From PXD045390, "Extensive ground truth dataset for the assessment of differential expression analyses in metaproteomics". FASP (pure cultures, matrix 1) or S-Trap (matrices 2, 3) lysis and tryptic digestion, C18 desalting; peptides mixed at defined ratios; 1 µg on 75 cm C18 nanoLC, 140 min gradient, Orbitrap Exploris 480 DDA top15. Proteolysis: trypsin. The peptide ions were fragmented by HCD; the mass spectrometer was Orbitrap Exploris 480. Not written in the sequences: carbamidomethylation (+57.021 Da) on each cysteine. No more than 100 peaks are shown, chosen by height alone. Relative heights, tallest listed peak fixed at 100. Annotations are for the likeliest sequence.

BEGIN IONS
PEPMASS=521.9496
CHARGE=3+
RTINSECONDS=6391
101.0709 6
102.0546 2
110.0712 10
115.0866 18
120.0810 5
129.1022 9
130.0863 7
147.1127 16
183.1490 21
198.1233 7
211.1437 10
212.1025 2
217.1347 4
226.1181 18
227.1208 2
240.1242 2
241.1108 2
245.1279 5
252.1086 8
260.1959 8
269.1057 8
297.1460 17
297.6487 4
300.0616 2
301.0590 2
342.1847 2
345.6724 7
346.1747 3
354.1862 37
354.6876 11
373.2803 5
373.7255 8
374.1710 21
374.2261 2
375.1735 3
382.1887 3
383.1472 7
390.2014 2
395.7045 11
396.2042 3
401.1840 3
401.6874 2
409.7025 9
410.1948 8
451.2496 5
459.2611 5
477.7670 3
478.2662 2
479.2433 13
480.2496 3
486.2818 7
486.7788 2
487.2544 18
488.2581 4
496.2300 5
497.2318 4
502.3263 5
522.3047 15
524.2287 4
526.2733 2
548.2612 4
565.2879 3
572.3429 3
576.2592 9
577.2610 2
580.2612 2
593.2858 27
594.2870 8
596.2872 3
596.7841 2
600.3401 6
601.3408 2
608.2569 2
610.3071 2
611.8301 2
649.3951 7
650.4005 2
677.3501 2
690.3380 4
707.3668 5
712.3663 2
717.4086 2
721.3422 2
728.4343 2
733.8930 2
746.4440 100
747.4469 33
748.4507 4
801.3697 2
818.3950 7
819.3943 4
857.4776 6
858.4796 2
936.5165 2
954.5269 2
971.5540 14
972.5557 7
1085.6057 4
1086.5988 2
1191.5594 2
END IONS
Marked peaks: 147.1127 y(1); 260.1959 y(2); 373.2803 y(3); 502.3263 y(4); 649.3951 y(5); 746.4440 y(6); 373.7255 y(6)^2; 971.5540 y(8); 486.2818 y(8)^2; 1085.6057 y(9); 611.8301 y(10)^2; 677.3501 y(11)^2; 733.8930 y(12)^2; 211.1437 b(2); 342.1847 b(3); 479.2433 b(4); 240.1242 b(4)^2; 593.2858 b(5); 297.1460 b(5)^2; 690.3380 b(6); 345.6724 b(6)^2; 818.3950 b(7); 409.7025 b(7)^2; 1191.5594 b(10); 596.2872 b(10)^2; 129.1022 y(1)-18; 130.0863 y(1)-17; 728.4343 y(6)-18; 857.4776 y(7)-17; 954.5269 y(8)-17; 477.7670 y(8)-17^2; 576.2592 b(5)-17; 801.3697 b(7)-17; 401.1840 b(7)-17^2; 183.1490 a(2); 451.2496 a(4); 565.2879 a(5); 198.1233 int(PQ-28); 212.1025 int(NP); 217.1347 int(PF-28); 226.1181 int(PQ); 241.1108 int(MH-28); 245.1279 int(PF); 252.1086 int(HN); 269.1057 int(MH); 374.1710 int(PFE); 382.1887 int(LMH); 383.1472 int(MHN); 390.2014 int(FEI); 487.2544 int(PFEI); 496.2300 int(LMHN); 600.3401 int(PFEIL); 712.3663 int(PQPFEI); 101.0709 Q immonium; 102.0546 E immonium; 110.0712 H immonium; 120.0810 F immonium; 227.1208 int(PQ) 13C; 297.6487 b(5)^2 13C; 346.1747 b(6)^2 13C; 374.2261 y(6)^2 13C; 375.1735 int(PFE) 13C; 401.6874 b(7)-17^2 13C; 478.2662 y(8)-17^2 13C; 480.2496 b(4) 13C; 486.7788 y(8)^2 13C; 488.2581 int(PFEI) 13C; 577.2610 b(5)-17 13C; 594.2870 b(5) 13C; 596.7841 b(10)^2 13C; 601.3408 int(PFEIL) 13C; 650.4005 y(5) 13C; 747.4469 y(6) 13C; 748.4507 y(6) 13C2; 819.3943 b(7) 13C; 858.4796 y(7)-17 13C; 972.5557 y(8) 13C
Top hit: PLMHNPQPFEILK
Conf.: high, 99%
Other possibilities: nothing close
Chemical formula: C73H114N18O18S
Calculated monoisotopic mass: 1562.8279 Da
Mass error: -0.6 ppm
Intensity explained: 80%
Backbone bonds with an ion: 12 of 12
Order taken from the database: none